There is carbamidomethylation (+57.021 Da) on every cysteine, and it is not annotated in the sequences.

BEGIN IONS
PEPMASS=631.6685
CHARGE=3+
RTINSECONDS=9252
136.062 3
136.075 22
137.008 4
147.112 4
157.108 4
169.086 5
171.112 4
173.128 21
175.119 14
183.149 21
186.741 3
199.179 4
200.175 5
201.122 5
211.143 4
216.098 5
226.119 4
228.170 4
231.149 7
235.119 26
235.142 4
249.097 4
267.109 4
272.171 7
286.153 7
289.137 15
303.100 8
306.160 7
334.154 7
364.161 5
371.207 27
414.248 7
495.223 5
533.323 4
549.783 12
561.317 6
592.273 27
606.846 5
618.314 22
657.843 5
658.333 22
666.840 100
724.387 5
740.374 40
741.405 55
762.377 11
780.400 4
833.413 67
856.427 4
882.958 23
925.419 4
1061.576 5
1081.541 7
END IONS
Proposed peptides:
* KVWFPHELDGQGARPR: near certain
Chemical formula: C86H129N27O22; Mass error: +1.6 ppm; Bonds covered: 10 of 15; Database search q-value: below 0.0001
Labelled peaks: 157.108 -> y1-H2O, 175.119 -> y1, 200.175 -> a2, 211.143 -> b2-NH3, 228.170 -> b2, 235.119 -> internal PH, 249.097 -> internal HE-H2O, 267.109 -> internal HE, 272.171 -> y2, 286.153 -> internal VW, 306.160 -> internal WF-CO, 334.154 -> internal WF, 364.161 -> internal PHE, 371.207 -> y7(2+), 414.248 -> b3, 533.323 -> a4, 549.783 -> y10(2+), 561.317 -> b4, 592.273 -> internal PHELD, 618.314 -> y11(2+), 657.843 -> y12-H2O(2+), 658.333 -> y12-NH3(2+), 666.840 -> y12(2+), 724.387 -> y7-NH3, 740.374 -> y13(2+), 741.405 -> y7, 833.413 -> y14(2+), 856.427 -> y8, 882.958 -> y15(2+), 1081.541 -> y10-NH3

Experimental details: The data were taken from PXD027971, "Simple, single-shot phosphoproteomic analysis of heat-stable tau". Organisms in this study: Macaca mulatta and Rattus norvegicus. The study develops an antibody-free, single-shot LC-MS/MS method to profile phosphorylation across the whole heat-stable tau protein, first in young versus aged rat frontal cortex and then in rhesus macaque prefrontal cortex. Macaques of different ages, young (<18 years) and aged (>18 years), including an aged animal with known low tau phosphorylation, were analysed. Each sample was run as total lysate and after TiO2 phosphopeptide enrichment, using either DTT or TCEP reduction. Recorded for this sample: material: dorsolateral prefrontal cortex; time: 28.6 years of age; age group: aged; extract: heat-stable fraction, total lysate (unenriched). Digest: trypsin. Instrument: Q Exactive.